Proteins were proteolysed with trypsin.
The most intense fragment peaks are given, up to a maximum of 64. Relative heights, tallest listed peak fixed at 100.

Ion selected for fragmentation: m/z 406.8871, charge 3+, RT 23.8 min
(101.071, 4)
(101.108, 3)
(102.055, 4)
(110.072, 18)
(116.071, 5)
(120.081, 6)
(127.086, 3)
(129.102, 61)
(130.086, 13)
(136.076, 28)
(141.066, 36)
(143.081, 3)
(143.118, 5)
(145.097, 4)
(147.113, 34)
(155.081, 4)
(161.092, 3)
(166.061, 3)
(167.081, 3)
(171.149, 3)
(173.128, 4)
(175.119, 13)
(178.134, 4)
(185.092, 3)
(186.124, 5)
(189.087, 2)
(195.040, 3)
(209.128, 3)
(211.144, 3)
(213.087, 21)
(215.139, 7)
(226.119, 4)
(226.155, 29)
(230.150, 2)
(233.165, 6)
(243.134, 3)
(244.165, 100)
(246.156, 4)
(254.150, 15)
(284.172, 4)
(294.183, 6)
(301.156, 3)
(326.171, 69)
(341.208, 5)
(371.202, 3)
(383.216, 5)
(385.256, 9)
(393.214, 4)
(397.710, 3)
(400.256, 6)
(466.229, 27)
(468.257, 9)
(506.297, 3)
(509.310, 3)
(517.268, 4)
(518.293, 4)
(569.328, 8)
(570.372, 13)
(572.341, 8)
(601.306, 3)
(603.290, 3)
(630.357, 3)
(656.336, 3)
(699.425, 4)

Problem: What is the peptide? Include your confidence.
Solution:
  KSAIYSTPSHK [99%]

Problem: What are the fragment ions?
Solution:
- 101.11: a1
- 110.07: imm H
- 129.10: y1-H2O
- 130.09: y1-NH3
- 136.08: imm Y
- 147.11: y1
- 226.12: y4-NH3(2+)
- 284.17: y2
- 371.20: y3
- 400.26: b4
- 468.26: y4
- 656.34: y6

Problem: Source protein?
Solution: Zinc transporter ZIP10 (Slc39a10, Q6P5F6), residues 318 to 328.